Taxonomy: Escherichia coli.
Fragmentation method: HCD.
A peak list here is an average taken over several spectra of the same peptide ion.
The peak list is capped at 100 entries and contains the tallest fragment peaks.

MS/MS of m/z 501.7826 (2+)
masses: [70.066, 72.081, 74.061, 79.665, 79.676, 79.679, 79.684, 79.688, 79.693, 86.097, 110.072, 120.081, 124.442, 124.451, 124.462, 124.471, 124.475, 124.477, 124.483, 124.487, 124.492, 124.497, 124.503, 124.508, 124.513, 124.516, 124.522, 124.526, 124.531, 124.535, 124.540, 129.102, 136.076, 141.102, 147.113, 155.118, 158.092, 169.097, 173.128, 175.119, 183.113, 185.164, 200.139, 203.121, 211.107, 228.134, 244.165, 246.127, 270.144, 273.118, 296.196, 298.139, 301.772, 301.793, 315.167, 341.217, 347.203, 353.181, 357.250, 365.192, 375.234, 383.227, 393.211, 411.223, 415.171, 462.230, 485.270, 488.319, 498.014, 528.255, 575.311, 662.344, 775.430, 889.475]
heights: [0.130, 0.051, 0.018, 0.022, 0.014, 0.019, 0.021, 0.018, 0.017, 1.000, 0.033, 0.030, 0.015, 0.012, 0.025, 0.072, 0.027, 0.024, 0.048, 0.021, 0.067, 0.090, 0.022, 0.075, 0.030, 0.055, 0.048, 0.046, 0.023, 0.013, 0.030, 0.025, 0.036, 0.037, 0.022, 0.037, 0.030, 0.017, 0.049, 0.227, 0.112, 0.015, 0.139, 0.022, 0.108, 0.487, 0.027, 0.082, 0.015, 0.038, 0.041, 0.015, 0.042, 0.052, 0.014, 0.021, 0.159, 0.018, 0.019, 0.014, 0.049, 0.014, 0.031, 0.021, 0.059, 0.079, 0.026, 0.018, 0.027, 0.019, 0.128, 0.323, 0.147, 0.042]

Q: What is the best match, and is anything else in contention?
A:
#1 INISLDTAR 0.99

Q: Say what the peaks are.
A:
175.12  y1
347.20  y3
462.23  y4
575.31  y5
662.34  y6
775.43  y7
889.48  y8
228.13  b2
341.22  b3
158.09  y1-NH3
211.11  b2-NH3
411.22  b4-NH3
200.14  a2
315.17  int. NIS
74.06  immonium T
86.10  immonium L/I